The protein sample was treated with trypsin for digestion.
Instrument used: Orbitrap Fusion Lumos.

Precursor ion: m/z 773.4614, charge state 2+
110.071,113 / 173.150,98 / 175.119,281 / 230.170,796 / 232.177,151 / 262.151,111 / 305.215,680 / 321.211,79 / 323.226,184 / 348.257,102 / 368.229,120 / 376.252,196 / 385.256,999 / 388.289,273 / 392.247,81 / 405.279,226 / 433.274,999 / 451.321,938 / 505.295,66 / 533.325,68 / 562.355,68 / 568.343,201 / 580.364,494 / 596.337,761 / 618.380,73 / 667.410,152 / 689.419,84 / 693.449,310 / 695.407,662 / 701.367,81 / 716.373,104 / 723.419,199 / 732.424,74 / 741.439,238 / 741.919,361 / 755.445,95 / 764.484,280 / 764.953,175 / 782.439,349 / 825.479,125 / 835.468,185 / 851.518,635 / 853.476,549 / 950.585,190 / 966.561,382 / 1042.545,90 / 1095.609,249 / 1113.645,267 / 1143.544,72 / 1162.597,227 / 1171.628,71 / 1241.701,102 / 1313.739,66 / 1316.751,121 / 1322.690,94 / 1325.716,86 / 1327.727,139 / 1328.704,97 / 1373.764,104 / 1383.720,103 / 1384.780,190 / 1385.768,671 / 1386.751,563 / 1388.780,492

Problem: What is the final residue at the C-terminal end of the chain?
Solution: Residue: lysine (K).

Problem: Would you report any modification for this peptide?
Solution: Yes. To be listed: a TMTpro tag on the N-terminus and a TMTpro tag on K8.

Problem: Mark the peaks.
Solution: whole tag 305.22; a1 405.28; b1 433.27; y1 451.32; y2-H2O 562.36; a2 568.34; y2 580.36; b2 596.34; a3 667.41; y3 693.45; b3 695.41; y4 764.48; precursor-NH3++ 764.95; b4 782.44; a5 825.48; b5-H2O 835.47; y5 851.52; b5 853.48; y6 950.59; b6 966.56; b7 1095.61; y7 1113.65

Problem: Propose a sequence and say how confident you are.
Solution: [TMTpro]-QYVSAIEK[TMTpro] - 99%